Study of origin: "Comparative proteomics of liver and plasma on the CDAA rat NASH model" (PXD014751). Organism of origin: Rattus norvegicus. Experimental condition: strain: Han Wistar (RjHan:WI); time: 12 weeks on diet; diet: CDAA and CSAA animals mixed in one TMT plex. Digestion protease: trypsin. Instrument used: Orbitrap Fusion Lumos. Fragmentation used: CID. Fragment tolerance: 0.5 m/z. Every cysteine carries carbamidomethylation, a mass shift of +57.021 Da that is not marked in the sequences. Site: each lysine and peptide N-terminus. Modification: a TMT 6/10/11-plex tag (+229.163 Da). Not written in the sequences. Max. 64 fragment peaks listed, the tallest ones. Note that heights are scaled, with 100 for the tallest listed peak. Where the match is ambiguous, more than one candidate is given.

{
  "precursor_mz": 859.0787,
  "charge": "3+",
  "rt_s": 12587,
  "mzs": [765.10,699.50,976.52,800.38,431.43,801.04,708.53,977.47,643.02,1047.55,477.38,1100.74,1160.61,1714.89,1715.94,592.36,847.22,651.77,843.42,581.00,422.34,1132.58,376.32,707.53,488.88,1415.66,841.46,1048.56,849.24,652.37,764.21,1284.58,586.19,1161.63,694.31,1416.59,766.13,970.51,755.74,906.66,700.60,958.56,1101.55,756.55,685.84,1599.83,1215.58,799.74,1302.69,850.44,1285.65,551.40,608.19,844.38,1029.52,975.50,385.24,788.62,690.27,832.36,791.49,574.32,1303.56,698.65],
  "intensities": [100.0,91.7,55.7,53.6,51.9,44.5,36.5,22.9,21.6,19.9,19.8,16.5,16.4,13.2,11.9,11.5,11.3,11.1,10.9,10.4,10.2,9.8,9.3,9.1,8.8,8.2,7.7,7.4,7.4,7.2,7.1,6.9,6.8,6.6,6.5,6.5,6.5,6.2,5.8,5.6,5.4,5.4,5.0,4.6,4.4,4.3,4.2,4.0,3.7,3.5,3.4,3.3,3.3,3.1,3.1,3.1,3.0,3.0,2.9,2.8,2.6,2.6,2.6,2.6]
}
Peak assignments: [(376.32, "y1 +K"), (477.38, "y2 +T"), (592.36, "y3 +D"), (707.53, "y4 +D"), (431.43, "y6²⁺ +PG"), (976.52, "y7 +D"), (488.88, "y7²⁺"), (1047.55, "y8 +A"), (1160.61, "y9 +L"), (581.00, "y9²⁺"), (841.46, "b5"), (970.51, "b6 +E"), (1101.55, "b7 +M"), (1215.58, "b8 +N"), (1302.69, "b9 +S"), (651.77, "b9²⁺"), (1415.66, "b10 +I"), (708.53, "b10²⁺"), (765.10, "b11²⁺ +L"), (1599.83, "b12 +A"), (800.38, "b12²⁺"), (1714.89, "b13 +D"), (906.66, "b14²⁺ +P"), (1100.74, "b18²⁺"), (574.32, "y3-H2O"), (843.42, "y6-H2O"), (958.56, "y7-H2O"), (1029.52, "y8-H2O"), (694.31, "b4-H2O"), (1284.58, "b9-H2O"), (643.02, "b9-H2O²⁺"), (699.50, "b10-H2O²⁺"), (791.49, "b12-H2O²⁺"), (422.34, "a2"), (844.38, "y6-H2O+i"), (977.47, "y7+i"), (1048.56, "y8+i"), (1161.63, "y9+i"), (1285.65, "b9-H2O+i"), (1303.56, "b9+i"), (1416.59, "b10+i"), (1715.94, "b13+i")]
Rank 1: GYFDEEMNSILADPGDDTK
Estimated probability: 99%
PTMs: only the fixed ones; Formula: C106[13C]8H173N23[15N]2O40S; Theoretical neutral mass: 2574.2201 Da; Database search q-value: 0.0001; Protein's organism: Rattus norvegicus; Observed mass: 2574.214 Da; Residues the ladder does not order: G1-E5